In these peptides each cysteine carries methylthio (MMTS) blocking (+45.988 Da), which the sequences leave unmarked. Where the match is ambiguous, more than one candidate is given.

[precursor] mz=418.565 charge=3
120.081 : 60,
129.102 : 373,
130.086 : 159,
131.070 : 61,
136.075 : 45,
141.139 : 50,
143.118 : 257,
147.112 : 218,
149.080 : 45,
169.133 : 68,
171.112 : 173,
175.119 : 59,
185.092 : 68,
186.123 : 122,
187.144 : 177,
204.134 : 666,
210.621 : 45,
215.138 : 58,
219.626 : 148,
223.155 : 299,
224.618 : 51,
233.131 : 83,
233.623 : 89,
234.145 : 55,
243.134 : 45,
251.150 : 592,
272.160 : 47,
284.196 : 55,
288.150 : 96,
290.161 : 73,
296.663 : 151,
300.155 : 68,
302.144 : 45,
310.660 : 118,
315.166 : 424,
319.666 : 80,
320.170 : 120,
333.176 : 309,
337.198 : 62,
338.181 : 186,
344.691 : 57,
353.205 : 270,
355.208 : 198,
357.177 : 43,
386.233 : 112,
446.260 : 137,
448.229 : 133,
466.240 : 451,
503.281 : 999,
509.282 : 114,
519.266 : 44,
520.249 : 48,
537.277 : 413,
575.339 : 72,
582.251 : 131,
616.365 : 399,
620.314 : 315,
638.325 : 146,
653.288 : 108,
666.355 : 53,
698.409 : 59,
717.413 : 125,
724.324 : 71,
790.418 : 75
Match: HLSQATLGLEGK (0.99)
Modifications: none; Chemical formula: C54H92N16O18; Calculated monoisotopic mass: 1252.6776 Da; Matched intensity: 78%; Measured neutral mass: 1252.673 Da
Peak assignments: 129.102 = y1-H2O; 130.086 = y1-NH3; 143.118 = internal LG-CO; 147.112 = y1; 171.112 = internal LG; 186.123 = y2-H2O; 187.144 = internal TL-CO; 204.134 = y2; 215.138 = internal TL; 223.155 = a2; 224.618 = b4-H2O^2+; 233.623 = b4^2+; 243.134 = internal LE; 251.150 = b2; 272.160 = internal TLG; 284.196 = internal LGL; 300.155 = internal GLE; 310.660 = b6-H2O^2+; 315.166 = y3-H2O; 319.666 = b6^2+; 320.170 = b3-H2O; 333.176 = y3; 338.181 = b3; 357.177 = internal GLEG; 446.260 = y4; 448.229 = b4-H2O; 466.240 = b4; 503.281 = y5; 509.282 = a5; 519.266 = b5-H2O; 520.249 = b5-NH3; 537.277 = b5; 616.365 = y6; 620.314 = b6-H2O; 638.325 = b6; 717.413 = y7; 790.418 = b8-H2O

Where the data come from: The sample originates from Marchantia polymorpha. Peptides were produced with trypsin as the protease. Spectra were acquired by HCD fragmentation; the instrument was Orbitrap Exploris 480.